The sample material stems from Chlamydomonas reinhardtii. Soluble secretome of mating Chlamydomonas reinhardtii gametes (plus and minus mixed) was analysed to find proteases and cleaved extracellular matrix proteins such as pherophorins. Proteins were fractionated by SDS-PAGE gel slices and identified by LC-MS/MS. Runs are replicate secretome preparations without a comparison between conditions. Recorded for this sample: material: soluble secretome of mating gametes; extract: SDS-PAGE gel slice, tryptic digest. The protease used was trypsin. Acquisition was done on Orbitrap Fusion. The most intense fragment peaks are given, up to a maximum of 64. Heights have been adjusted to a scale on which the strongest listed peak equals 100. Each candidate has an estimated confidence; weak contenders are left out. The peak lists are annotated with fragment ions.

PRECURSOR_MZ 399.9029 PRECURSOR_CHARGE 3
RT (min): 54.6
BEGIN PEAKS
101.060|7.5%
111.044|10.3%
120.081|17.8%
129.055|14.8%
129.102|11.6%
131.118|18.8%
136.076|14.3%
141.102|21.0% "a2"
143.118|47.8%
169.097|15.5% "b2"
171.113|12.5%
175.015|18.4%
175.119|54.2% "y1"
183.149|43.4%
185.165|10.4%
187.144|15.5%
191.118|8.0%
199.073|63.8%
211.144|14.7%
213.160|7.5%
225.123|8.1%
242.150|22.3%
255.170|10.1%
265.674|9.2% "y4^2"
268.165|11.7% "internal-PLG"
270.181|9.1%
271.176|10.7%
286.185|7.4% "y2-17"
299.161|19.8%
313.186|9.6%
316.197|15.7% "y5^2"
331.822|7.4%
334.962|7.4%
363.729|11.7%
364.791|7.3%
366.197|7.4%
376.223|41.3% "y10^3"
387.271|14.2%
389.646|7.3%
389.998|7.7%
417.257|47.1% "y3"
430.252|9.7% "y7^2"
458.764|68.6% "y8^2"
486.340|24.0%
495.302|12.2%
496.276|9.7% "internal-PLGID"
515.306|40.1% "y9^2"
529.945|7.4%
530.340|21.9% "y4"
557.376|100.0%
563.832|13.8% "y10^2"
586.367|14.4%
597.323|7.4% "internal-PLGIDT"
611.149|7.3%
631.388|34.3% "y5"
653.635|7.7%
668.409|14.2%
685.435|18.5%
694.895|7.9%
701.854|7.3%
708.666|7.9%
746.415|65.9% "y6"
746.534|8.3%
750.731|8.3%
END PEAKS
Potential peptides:
1) APLGIDTINKR 0.99
Mass error: -0.7 ppm; Explained intensity: 40%; Bonds covered: 9 of 10; Source protein: alanine transaminase (CHLRE_06g284700v5, A0A2K3DPY9); Location: 30-40; Protein's organism: Chlamydomonas reinhardtii; Neutral mass: 1196.687 Da
Probable co-eluting peptide: LQAVVLR, 2+, precursor 399.76. Ions: b2 242.150, b3 313.186, y3 387.271, y4 486.340, y5 557.376, y6 685.435